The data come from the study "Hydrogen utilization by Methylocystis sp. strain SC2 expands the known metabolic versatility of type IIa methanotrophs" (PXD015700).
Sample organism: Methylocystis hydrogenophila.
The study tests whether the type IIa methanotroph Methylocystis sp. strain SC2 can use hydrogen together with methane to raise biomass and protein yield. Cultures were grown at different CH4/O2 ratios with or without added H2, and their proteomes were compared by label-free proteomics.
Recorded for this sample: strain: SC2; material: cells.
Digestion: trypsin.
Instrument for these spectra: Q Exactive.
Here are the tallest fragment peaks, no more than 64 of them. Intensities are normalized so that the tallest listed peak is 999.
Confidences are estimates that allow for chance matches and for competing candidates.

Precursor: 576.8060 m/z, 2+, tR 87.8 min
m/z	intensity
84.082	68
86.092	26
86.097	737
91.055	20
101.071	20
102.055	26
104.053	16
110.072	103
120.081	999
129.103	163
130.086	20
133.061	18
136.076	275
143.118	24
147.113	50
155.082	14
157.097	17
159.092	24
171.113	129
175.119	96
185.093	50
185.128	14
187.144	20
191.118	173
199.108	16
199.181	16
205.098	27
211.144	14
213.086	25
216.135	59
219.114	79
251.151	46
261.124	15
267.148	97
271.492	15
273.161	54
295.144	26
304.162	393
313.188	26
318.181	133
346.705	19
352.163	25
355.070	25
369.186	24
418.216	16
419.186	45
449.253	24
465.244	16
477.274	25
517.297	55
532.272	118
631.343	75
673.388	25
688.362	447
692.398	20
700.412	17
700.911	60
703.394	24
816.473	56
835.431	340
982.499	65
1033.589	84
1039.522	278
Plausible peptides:
#1 IGFFGVIDER: 99%
Modified residues: none
Elemental formula: C54H81N13O15
Intensity explained: 71%
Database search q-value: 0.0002
Observed mass: 1151.597 Da
Residues the ladder does not order: none
Ion assignments:
84.082	68	unknown
86.092	26	unknown
86.097	737	imm L/I
91.055	20	unknown
101.071	20	unknown
102.055	26	imm E
104.053	16	unknown
110.072	103	unknown
120.081	999	imm F
129.103	163	int GV-CO
130.086	20	unknown
133.061	18	unknown
136.076	275	unknown
143.118	24	a_2
147.113	50	unknown
155.082	14	unknown
157.097	17	int GV
159.092	24	unknown
171.113	129	b_2
175.119	96	y_1
185.093	50	unknown
185.128	14	unknown
187.144	20	unknown
191.118	173	unknown
199.108	16	unknown
199.181	16	unknown
205.098	27	int GF
211.144	14	unknown
213.086	25	unknown
216.135	59	unknown
219.114	79	unknown
251.151	46	unknown
261.124	15	unknown
267.148	97	int FF-CO
271.492	15	unknown
273.161	54	unknown
295.144	26	int FF
304.162	393	y_2
313.188	26	unknown
318.181	133	b_3
346.705	19	unknown
352.163	25	int GFF
355.070	25	unknown
369.186	24	unknown
418.216	16	y_7++
419.186	45	y_3
449.253	24	unknown
465.244	16	unknown
477.274	25	unknown
517.297	55	unknown
532.272	118	y_4
631.343	75	y_5
673.388	25	unknown
688.362	447	y_6
692.398	20	unknown
700.412	17	unknown
700.911	60	unknown
703.394	24	unknown
816.473	56	unknown
835.431	340	y_7
982.499	65	y_8
1033.589	84	unknown
1039.522	278	y_9